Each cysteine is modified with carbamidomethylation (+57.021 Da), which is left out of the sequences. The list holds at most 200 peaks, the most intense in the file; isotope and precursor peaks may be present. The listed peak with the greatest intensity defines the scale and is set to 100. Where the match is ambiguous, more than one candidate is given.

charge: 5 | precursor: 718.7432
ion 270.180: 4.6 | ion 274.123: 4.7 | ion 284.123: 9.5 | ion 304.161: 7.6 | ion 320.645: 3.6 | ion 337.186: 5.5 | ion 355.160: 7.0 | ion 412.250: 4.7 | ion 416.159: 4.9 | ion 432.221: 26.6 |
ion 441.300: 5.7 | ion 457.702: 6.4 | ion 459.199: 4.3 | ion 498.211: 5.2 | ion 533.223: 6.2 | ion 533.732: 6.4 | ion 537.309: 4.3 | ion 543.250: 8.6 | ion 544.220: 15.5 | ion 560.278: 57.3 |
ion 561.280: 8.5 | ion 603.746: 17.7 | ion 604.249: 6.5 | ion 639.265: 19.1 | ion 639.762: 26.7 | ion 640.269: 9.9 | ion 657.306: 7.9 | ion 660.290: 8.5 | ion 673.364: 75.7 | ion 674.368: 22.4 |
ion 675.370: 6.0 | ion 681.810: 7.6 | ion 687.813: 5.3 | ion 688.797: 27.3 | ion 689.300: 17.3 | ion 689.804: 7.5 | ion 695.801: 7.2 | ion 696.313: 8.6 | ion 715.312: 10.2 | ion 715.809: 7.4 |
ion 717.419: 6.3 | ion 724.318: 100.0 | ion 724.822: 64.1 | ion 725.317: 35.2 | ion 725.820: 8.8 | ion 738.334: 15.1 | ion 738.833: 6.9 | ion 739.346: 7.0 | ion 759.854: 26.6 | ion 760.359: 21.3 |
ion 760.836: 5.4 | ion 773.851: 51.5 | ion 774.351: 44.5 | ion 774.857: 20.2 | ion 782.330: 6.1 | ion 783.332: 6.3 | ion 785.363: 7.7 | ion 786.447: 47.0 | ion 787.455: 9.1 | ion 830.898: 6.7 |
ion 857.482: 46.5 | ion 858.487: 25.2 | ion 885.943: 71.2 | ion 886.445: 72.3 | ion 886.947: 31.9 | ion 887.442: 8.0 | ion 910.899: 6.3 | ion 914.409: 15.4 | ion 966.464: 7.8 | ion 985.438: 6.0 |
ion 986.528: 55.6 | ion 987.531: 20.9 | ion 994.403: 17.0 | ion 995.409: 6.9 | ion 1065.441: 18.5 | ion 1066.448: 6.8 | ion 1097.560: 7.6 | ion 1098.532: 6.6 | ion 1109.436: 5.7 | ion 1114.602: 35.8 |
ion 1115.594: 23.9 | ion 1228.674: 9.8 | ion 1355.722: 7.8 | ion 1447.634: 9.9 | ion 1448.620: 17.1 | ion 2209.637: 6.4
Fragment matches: 304.161 [y2+], 432.221 [y3+], 560.278 [y4+], 673.364 [y5+], 337.186 [y5++], 786.447 [y6+], 857.482 [y7+], 986.528 [y8+], 1355.722 [y11+], 885.943 [y15++], 284.123 [b3+], 355.160 [b4+], 1065.441 [b11+], 533.223 [b11++], 639.265 [b13++], 695.801 [b14++], 1447.634 [b15+], 724.318 [b15++], 773.851 [b16++], 543.250 [y4-NH3+], 1097.560 [y9-NH3+], 715.312 [b15-H2O++], 270.180 [internal LGV], 274.123 [internal CL], 416.159 [internal CPTG], 459.199 [internal GCQL], 544.220 [internal PTGCQ], 657.306 [internal PTGCQL], 561.280 [y4+ M+1], 639.762 [b13++ M+1], 640.269 [b13++ M+2], 674.368 [y5+ M+1], 675.370 [y5+ M+2], 715.809 [b15-H2O++ M+1], 724.822 [b15++ M+1], 774.351 [b16++ M+1], 774.857 [b16++ M+2], 787.455 [y6+ M+1], 858.487 [y7+ M+1], 886.445 [y15++ M+1], 886.947 [y15++ M+2], 887.442 [y15++ M+3], 987.531 [y8+ M+1], 1066.448 [b11+ M+1]
Peptide: APDAGGCLHADPDLGVLCPTGCQLQEALLQQER (firm, 98%)
Modifications: only the fixed ones; Molecular formula: C149H241N45O52S3; Theoretical neutral mass: 3588.6759 Da; Precursor mass error: +1.0 ppm; Backbone bonds with an ion: 16 of 32; Protein: Fibrinogen beta chain (FGB, P02675); Protein positions: 89-121

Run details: Sample: Homo sapiens. Experimental condition: material: omental adipose tissue; method: label-free, Q Exactive. The proteins had been digested by trypsin. Fragmentation was done with HCD.